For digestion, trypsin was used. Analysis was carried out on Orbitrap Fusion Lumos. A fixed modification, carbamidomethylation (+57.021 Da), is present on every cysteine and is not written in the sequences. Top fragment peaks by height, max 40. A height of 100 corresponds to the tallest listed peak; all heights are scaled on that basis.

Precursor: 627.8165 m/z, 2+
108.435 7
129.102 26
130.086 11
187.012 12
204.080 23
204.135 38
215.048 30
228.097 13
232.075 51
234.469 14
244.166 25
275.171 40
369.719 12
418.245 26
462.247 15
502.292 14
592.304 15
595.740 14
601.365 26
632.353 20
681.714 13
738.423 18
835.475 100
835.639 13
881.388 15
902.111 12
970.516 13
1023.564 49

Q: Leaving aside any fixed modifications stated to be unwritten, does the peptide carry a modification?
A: None to report.

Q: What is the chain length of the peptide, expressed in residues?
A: A total of 12 residues.

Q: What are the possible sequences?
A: ACSTPHVQVAGK
Conf.: 99%

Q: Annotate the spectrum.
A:
- 129.10: y1-H2O
- 130.09: y1-NH3
- 204.08: a2
- 204.14: y2
- 232.08: b2
- 275.17: y3
- 369.72: y7++
- 418.25: y8++
- 462.25: internal PHVQ
- 502.29: y5
- 592.30: y11++
- 601.37: y6
- 632.35: internal PHVQVA
- 738.42: y7
- 835.48: y8
- 881.39: b8
- 1023.56: y10